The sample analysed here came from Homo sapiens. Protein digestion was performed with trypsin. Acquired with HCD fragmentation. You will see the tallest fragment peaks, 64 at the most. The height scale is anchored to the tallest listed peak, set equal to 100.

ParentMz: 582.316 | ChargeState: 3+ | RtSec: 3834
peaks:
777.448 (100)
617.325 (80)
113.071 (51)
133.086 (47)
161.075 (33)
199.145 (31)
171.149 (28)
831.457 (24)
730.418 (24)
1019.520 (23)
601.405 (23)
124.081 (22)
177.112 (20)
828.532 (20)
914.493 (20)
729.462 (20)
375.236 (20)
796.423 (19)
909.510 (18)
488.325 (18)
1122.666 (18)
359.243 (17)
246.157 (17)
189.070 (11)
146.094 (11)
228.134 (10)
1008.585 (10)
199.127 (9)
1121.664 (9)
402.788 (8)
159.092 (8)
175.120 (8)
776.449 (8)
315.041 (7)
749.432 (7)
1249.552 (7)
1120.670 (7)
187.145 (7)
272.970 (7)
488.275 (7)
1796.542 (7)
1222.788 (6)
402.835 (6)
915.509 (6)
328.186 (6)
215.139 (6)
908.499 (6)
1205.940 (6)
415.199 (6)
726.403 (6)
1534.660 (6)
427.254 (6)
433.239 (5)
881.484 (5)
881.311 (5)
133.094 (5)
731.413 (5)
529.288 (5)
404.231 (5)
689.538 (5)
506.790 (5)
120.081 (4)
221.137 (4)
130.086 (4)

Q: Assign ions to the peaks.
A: imm(W) (159.092); a2 (171.149); y1 (175.120); b2 (199.145); y2 (246.157); b3 (328.186); y3 (359.243); internal EVW (415.199); b4 (427.254); y4 (488.275); y5 (617.325); y6 (730.418); y7 (831.457); b8 (914.493); y9 (1019.520)

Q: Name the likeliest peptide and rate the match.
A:
1. VVEVWIGMTIEELAR (prob. 0.99)

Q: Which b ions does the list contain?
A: b2, b3, b4 and b8.

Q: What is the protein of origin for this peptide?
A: Translation initiation factor IF-2, mitochondrial (MTIF2, P46199), residues 90 to 104.

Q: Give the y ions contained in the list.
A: y1, y2, y3, y4, y5, y6, y7 and y9.